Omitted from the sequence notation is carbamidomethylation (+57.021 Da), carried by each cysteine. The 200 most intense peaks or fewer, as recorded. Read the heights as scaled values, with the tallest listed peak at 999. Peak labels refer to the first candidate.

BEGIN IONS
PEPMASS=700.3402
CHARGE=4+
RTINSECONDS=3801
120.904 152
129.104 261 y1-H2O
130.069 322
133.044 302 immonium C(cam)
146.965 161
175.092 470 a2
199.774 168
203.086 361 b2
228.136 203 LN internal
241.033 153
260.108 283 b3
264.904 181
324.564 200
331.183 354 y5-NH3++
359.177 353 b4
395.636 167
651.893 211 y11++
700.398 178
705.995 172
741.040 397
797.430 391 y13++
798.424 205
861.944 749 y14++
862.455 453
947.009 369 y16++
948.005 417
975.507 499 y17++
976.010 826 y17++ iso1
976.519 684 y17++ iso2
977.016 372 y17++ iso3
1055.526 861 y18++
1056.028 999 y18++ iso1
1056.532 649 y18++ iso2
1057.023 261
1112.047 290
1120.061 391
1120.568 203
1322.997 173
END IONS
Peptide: MAGVMAQCGGLECMLNRLAGIRDFK
Assignment confidence: fairly high, 90%
Other candidates: n/a
Modified residues: only the fixed ones | Cleavages seen: 9 of 24 | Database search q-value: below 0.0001

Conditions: Digest: trypsin. Spectra were acquired by HCD fragmentation; the instrument was Orbitrap Exploris 480.